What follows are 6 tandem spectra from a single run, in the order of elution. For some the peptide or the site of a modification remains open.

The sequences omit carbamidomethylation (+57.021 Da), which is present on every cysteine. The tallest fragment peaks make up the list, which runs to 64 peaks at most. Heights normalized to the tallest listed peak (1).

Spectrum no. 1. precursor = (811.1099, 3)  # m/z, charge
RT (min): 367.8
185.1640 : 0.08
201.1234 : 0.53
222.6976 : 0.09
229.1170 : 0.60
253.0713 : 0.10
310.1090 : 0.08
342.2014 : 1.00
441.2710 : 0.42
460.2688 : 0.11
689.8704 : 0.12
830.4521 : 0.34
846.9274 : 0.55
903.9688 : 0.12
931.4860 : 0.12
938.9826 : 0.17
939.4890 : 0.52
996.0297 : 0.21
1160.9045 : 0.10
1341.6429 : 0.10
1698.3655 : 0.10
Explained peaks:
342.2014 b3
229.1170 b2
846.9274 y15^2
201.1234 a2
939.4890 y17^2 iso1
441.2710 b4
830.4521 y7
996.0297 b19-17^2
938.9826 y17^2
931.4860 y8
689.8704 y12^2
Match: DLLVIAIGEQPNVHTPGRPEFK selected as M+1 90%
Elemental formula: C110H176N30O32; Theoretical neutral mass: 2429.3067 Da; Intensity explained: 84%; Protein: Peptidase M14 domain-containing protein (TRIADDRAFT_32385, B3SAM1); Location: 59-80; Neutral mass: 2430.308 Da (M+1 peak)

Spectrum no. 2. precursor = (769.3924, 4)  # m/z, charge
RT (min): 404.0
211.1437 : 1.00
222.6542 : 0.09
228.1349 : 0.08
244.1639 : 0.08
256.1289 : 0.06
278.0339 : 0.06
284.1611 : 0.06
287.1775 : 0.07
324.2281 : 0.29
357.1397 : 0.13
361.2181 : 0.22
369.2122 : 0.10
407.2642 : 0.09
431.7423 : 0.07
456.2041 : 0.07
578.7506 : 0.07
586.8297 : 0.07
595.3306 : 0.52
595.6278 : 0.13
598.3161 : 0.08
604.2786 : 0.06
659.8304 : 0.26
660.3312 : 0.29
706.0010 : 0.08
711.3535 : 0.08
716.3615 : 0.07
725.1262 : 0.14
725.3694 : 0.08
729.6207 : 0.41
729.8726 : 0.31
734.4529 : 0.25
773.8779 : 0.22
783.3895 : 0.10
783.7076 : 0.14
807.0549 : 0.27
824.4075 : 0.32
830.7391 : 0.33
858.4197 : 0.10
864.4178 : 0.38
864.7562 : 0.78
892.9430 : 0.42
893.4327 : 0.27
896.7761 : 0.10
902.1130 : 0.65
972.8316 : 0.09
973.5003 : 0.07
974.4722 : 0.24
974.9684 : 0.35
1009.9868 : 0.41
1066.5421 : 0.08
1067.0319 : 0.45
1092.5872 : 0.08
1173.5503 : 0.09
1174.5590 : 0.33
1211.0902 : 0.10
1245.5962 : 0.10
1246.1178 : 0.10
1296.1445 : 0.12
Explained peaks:
211.1437 int(PL)
864.7562 y23^3 iso1
902.1130 y24^3
892.9430 y15^2
1009.9868 y17^2
864.4178 y23^3
974.9684 y16^2 iso1
1174.5590 y20^2
830.7391 y22^3
824.4075 y14^2
660.3312 y11^2 iso1
324.2281 int(PLL)
807.0549 y21^3
659.8304 y11^2
974.4722 y16^2
773.8779 y13^2
595.6278 y15^3
1296.1445 y23^2
783.3895 y20^3
1245.5962 y22^2
369.2122 b4
222.6542 y3^2
1066.5421 y18^2
228.1349 a3
711.3535 y18^3
287.1775 y4^2
256.1289 b3
Match: SAPLLTAASELAYHTIDCSALNAEELRR selected as M+2 99%
Elemental formula: C131H214N38O45S; Theoretical neutral mass: 3071.5346 Da; Intensity explained: 63%; Protein: J domain-containing protein (TRIADDRAFT_21978, B3RR77); Location: 1394-1421; Neutral mass: 3073.540 Da (M+2 peak)

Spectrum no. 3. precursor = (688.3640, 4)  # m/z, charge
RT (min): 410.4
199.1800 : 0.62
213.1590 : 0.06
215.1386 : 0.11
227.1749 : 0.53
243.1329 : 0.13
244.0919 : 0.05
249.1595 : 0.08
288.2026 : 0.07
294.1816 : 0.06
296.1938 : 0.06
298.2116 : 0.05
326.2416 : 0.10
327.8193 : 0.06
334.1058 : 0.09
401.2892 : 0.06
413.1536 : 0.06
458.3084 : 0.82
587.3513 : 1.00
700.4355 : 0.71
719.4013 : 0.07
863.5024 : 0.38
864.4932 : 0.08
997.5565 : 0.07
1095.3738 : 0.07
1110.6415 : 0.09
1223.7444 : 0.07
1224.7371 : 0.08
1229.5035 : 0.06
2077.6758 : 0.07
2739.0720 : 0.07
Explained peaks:
587.3513 y5
458.3084 y4
700.4355 y6
199.1800 a2
227.1749 b2
863.5024 y7
243.1329 int(LE)
215.1386 int(LE-28)
326.2416 b3
334.1058 int(SMD)
1110.6415 b10
997.5565 b9
288.2026 y2
294.1816 y5^2
213.1590 int(LV)
401.2892 y3
244.0919 int(NE)
Match: LLVLDEADKLLSMDSNEYLEGLIR selected as M+1 90%
Elemental formula: C121H201N29O41S; Theoretical neutral mass: 2748.4255 Da; Intensity explained: 85%; Protein: RNA helicase (TRIADDRAFT_51339, B3RIJ4); Location: 196-219; Neutral mass: 2749.427 Da (M+1 peak)

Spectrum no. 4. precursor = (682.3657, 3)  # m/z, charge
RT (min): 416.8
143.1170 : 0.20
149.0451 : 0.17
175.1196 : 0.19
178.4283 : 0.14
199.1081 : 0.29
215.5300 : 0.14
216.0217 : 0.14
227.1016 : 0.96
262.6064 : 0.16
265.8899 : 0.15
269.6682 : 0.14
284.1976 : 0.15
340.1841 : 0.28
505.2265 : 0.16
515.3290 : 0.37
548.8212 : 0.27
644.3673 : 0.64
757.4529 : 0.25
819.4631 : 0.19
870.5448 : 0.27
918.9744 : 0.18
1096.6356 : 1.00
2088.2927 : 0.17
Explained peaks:
1096.6356 y9
227.1016 int(PE)
644.3673 y5
515.3290 y4
199.1081 int(PE-28)
340.1841 int(IPE)
548.8212 y9^2
870.5448 y7
757.4529 y6
175.1196 y1
505.2265 int(DLEF)
Match: QDLEFMAIPEIIEVLQR selected as M+1 90%
Elemental formula: C92H150N22O28S; Theoretical neutral mass: 2043.0711 Da; Intensity explained: 71%; Protein: E3 UFM1-protein ligase 1 homolog (TRIADDRAFT_25797, B3RYG4); Location: 463-479; Neutral mass: 2044.075 Da (M+1 peak)

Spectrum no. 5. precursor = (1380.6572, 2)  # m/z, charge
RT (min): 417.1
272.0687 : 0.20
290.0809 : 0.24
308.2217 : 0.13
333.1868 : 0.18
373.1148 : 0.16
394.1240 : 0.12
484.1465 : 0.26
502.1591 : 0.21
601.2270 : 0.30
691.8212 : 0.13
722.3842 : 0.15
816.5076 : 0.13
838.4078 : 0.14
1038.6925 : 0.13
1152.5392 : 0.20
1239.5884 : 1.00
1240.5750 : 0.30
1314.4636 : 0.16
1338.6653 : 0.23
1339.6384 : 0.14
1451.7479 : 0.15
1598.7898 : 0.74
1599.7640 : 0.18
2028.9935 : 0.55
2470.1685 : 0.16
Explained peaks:
1239.5884 y11
1598.7898 y14
601.2270 b5-18
290.0809 b2
1338.6653 y12
502.1591 b4-18
272.0687 b2-18
1152.5392 y10
333.1868 y3
1451.7479 y13
722.3842 y6
Match: ECETVISNDIFLVSSLDDFIESAR selected as M+1 65% or ECETVISN[Deamidated]DIFLVSSLDDFIESAR 25%
The 1 Da shift has two readings: isotope or deamidation.
Protein: Eukaryotic translation initiation factor 3 subunit E (TRIADDRAFT_50473, B3S263); Location: 316-339; Neutral mass: 2759.300 Da (M+1 peak)

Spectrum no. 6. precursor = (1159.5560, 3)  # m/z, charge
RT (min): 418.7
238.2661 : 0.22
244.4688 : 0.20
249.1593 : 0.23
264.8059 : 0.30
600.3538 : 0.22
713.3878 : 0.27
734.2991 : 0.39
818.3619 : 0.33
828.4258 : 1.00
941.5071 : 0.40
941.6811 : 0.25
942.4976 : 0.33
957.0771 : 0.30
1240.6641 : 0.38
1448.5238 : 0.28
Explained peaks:
828.4258 y7
941.5071 y8
734.2991 int(PETEYN)
1240.6641 y11
713.3878 y6
Match: FTFTEDELPETEYNIEYLADILDNPDLVR selected as M+2 60%
Neutral mass: 3475.646 Da (M+2 peak)

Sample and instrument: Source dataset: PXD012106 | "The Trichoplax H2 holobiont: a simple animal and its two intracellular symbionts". Organism(s): Trichoplax sp. H2. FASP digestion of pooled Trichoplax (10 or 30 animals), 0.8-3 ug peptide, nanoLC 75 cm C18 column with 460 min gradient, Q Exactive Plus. Sample conditions: material: whole animals. Cleavage enzyme: trypsin. Fragmentation was carried out by HCD.